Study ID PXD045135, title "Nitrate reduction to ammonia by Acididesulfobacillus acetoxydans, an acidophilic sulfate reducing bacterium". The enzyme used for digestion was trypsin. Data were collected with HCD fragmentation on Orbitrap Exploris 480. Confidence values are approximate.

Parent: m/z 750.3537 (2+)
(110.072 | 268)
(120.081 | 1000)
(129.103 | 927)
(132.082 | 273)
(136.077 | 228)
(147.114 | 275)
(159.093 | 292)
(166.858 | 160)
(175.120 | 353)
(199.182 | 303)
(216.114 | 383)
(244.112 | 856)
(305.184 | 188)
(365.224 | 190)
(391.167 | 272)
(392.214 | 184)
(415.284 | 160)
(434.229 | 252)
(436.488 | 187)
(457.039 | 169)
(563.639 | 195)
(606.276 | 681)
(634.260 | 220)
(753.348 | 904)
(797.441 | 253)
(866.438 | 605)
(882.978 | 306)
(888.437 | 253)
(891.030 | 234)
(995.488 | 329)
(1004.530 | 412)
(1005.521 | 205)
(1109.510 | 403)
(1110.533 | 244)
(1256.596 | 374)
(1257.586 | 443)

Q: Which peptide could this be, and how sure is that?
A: GWFNELFGDEGTK
Posterior probability: 0.90

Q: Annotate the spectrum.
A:
mz,ion
147.114,y1+
305.184,y3+
434.229,y4+
606.276,y6+
753.348,y7+
866.438,y8+
995.488,y9+
1109.510,y10+
1256.596,y11+
244.112,b2+
634.260,b5+
129.103,y1-H2O+
216.114,a2+
391.167,int(FNE)
120.081,F immonium
159.093,W immonium

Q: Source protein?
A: Coat F domain (DEACI_0531, A0A8S0W716), residues 2 to 14.

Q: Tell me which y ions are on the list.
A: y1, y3, y4, y6, y7, y8, y9, y10 and y11.

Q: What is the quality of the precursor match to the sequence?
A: Theory gives m/z 750.3437; the error is then +13.3 ppm.

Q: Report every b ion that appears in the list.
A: b2 and b5.